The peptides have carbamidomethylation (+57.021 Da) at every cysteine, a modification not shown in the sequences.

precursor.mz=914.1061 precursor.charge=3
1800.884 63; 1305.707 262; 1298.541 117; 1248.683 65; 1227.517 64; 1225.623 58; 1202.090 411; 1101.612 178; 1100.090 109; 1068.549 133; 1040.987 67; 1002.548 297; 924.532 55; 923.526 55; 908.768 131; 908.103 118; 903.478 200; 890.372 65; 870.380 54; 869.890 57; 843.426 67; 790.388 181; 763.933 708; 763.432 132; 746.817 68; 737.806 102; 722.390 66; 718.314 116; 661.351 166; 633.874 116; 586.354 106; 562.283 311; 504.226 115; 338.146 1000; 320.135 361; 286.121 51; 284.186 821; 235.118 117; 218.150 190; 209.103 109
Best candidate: EAHPGMAFVDGDAHGFVVLEVGGTEAK, 99%
Mods: none | Theoretical neutral mass: 2739.2963 Da | Mass error: +0.1 ppm | Intensity explained: 64% | Bond coverage: 14 of 26 | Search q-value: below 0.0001 | From protein: Alkaline phosphatase (MXAN_1389, Q1DCH7) | Location: 673-699 | Protein's organism: Myxococcus xanthus | Neutral mass: 2739.296 Da | Residues whose order the peaks leave open: E1-H3, P4-V9, G11-D12, G22-E25, A26-K27
Explained peaks: b3 at 338.15, y24 2+ at 1202.09, b3-H2O at 320.14, y6 at 562.28, y10 at 1002.55, y13 at 1305.71, y9 at 903.48, y2 at 218.15, y8 at 790.39, y11 at 1101.61, y7 at 661.35, p-H2O 3+ at 908.10, b13 at 1298.54, internal-HP at 235.12, b14 2+ at 718.31, internal-PGMAF at 504.23, internal-AH at 209.10, b15-H2O 2+ at 737.81, b15 2+ at 746.82, y17 2+ at 843.43, y12 at 1248.68, b12 at 1227.52, y18 at 1800.88, b17 2+ at 869.89, internal-PGM at 286.12

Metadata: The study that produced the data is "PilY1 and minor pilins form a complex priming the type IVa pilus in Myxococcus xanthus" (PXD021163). Taxonomy: Myxococcus xanthus DK 1622. Recorded for this sample: strain: DK1622 derivative. Proteolysis was carried out with trypsin. The instrument in this experiment was Q Exactive.